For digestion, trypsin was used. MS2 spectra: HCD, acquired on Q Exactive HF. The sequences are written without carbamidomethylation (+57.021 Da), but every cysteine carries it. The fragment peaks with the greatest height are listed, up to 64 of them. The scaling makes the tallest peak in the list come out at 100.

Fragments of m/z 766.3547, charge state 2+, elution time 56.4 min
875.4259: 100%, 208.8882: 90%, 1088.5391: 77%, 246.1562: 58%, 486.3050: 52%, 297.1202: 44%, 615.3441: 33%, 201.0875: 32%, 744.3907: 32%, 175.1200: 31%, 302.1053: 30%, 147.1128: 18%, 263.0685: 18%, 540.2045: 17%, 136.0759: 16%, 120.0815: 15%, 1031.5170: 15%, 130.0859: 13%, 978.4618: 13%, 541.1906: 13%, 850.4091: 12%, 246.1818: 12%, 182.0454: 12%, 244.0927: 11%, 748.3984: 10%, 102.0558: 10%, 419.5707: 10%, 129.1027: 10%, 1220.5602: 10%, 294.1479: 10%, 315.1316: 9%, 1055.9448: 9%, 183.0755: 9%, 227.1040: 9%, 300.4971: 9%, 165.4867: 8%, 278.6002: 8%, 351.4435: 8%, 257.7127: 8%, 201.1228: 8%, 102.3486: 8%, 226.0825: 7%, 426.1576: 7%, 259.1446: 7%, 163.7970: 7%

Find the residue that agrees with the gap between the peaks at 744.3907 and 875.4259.
Peak-to-peak difference 131.0352; matches methionine (M), residue mass 131.0405.

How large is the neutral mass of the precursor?
Multiplying (m/z − 1.00728) by 2 gives a neutral mass of 1530.695 Da.

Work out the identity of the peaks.
m/z 102.0558: a_1
m/z 175.1200: y_1
m/z 183.0755: b_2-18
m/z 201.0875: b_2
m/z 226.0825: internal NE-18
m/z 227.1040: internal EP
m/z 244.0927: internal NE
m/z 259.1446: y_2-17
m/z 297.1202: b_3-18
m/z 315.1316: b_3
m/z 426.1576: b_4-18
m/z 486.3050: y_4
m/z 540.2045: b_6-18
m/z 541.1906: b_6-17
m/z 615.3441: y_5
m/z 744.3907: y_6
m/z 875.4259: y_7
m/z 1031.5170: y_9
m/z 1088.5391: y_10

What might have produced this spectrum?
1. EANEGGVMEEPLTR [0.99]

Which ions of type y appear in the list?
y1, y4, y5, y6, y7, y9 and y10.

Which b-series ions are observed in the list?
b2 and b3.

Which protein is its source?
DNA replication licensing factor MCM5 (MCM5, O80786), residues 106 to 119; the same sequence is also encoded elsewhere (other genes: 2).

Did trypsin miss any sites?
None present.